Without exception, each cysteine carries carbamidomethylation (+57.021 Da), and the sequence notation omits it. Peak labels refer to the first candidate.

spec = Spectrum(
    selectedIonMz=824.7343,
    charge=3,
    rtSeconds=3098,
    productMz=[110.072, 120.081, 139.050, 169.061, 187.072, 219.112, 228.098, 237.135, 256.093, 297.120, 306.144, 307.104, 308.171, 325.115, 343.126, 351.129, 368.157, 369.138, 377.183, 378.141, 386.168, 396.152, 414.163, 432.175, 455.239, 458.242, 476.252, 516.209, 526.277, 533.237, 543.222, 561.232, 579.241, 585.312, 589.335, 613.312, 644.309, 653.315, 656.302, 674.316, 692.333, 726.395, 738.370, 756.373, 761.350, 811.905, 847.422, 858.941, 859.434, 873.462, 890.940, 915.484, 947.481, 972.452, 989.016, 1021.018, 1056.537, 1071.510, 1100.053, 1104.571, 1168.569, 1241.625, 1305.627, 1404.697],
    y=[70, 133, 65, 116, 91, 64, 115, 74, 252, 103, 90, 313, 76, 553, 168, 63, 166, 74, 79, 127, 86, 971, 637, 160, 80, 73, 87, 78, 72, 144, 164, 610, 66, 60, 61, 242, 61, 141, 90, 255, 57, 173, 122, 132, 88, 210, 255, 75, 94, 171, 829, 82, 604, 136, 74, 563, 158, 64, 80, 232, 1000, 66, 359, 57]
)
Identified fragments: 110.072: immonium H; 120.081: immonium F; 169.061: b2-H2O; 187.072: b2; 219.112: internal AF; 237.135: internal VH; 256.093: b3-H2O; 306.144: internal SAF; 308.171: internal AVH; 343.126: b4-H2O; 377.183: internal SAFA; 414.163: b5-H2O; 432.175: b5; 455.239: internal FAVH; 561.232: b6-H2O; 579.241: b6; 644.309: y11-H2O++; 653.315: y11++; 674.316: b7-H2O; 692.333: b7; 738.370: y13++; 756.373: y6; 761.350: b8-H2O; 811.905: y14++; 847.422: y15++; 858.941: y16-CH4SO++; 890.940: y16++; 915.484: y17-CH4SO++; 947.481: y17++; 972.452: y8; 989.016: y18-CH4SO++; 1021.018: y18++; 1056.537: y19++; 1071.510: y9; 1100.053: y20++; 1104.571: y10-CH4SO; 1168.569: y10; 1241.625: y11-CH4SO; 1305.627: y11; 1404.697: y12
Top hit: EGSSAFLSAFAVHPVSEGTLM[Oxidation]YR
Confidence: 99%
PTMs: oxidation on M21
Molecular formula: C110H166N28O35S
Monoisotopic mass: 2471.1791 Da
Precursor mass error: +0.8 ppm
Share of listed intensity explained: 67%
Backbone bonds with an ion: 15 of 22
Organism: Homo sapiens
Order taken from the database: E1-G2, S16-E17, G18-R23

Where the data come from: Species of origin: Homo sapiens. Protease used: trypsin. Fragmentation by HCD.